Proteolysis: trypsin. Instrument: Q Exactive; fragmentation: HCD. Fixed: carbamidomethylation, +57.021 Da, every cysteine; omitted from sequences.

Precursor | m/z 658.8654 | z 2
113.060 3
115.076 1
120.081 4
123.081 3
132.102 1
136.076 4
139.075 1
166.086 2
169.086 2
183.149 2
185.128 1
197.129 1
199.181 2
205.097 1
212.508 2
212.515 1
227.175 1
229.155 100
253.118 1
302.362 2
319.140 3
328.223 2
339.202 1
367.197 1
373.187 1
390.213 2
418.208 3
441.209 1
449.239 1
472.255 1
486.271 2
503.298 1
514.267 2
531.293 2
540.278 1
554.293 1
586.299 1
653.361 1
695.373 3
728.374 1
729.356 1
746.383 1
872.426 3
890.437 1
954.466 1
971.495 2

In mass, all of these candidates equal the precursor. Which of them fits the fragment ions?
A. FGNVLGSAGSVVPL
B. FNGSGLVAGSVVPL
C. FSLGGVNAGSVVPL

Result: A, FGNVLGSAGSVVPL.

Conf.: 99%
Matched peaks: 132.102 = y(1) | 229.155 = y(2) | 328.223 = y(3) | 205.097 = b(2) | 319.140 = b(3) | 418.208 = b(4) | 531.293 = b(5) | 746.383 = b(8) | 890.437 = b(10) | 514.267 = b(5)-NH3 | 728.374 = b(8)-H2O | 729.356 = b(8)-NH3 | 872.426 = b(10)-H2O | 971.495 = b(11)-H2O | 390.213 = a(4) | 503.298 = a(5) | 197.129 = internal-VP | 120.081 = immonium F